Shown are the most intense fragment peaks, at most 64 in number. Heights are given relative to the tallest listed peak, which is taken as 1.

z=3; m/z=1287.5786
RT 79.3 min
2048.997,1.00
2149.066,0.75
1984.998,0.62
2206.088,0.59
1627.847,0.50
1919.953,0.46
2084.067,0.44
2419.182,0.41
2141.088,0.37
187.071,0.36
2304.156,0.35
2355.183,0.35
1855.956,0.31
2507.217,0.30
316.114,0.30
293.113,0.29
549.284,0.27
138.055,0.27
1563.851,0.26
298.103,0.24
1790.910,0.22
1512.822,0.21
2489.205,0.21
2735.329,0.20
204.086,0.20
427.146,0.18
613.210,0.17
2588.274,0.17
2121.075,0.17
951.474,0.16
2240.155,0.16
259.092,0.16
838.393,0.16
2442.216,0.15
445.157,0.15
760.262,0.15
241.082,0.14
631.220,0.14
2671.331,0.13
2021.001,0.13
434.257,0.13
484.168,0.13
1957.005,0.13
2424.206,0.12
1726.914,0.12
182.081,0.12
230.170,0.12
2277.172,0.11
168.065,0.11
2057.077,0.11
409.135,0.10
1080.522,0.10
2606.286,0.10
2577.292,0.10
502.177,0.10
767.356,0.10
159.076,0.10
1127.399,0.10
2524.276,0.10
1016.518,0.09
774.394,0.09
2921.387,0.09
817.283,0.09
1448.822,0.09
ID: (tmtpro)-EDM(ox)AALEK(tmtpro)DYEEVGVDSVEGEGEEEGEEY
ID confidence: 99%
Explained intensity: 62%; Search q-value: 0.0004; Order not shown by the fragments: M3-A4, V13-V15, S17-E19, G20-E28
Assigned peaks: 182.08 -> y1, 293.11 -> y2-H2O, 298.10 -> internal EGE-H2O, 316.11 -> internal EGE, 434.26 -> b1, 445.16 -> internal EGEE, 549.28 -> b2, 767.36 -> b4, 774.39 -> b5-CH4SO, 838.39 -> b5, 951.47 -> b6, 1016.52 -> b7-CH4SO, 1080.52 -> b7, 1127.40 -> y10, 1448.82 -> b8-CH4SO, 1512.82 -> b8, 1563.85 -> b9-CH4SO, 1627.85 -> b9, 1726.91 -> b10-CH4SO, 1790.91 -> b10, 1855.96 -> b11-CH4SO, 1919.95 -> b11, 1985.00 -> b12-CH4SO, 2021.00 -> a12, 2049.00 -> b12, 2084.07 -> b13-CH4SO, 2141.09 -> b14-CH4SO, 2240.16 -> b15-CH4SO, 2304.16 -> b15, 2355.18 -> b16-CH4SO, 2419.18 -> b16, 2442.22 -> b17-CH4SO, 2489.21 -> b17-NH3, 2588.27 -> b18-NH3

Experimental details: The sample is from Rattus norvegicus. Sample details: material: hippocampus; time: aged (70 weeks old at start); tmt mix: ethanol gavage and water gavage rats; fraction: 23. Proteins were cut into peptides with trypsin. Source instrument: Q Exactive HF.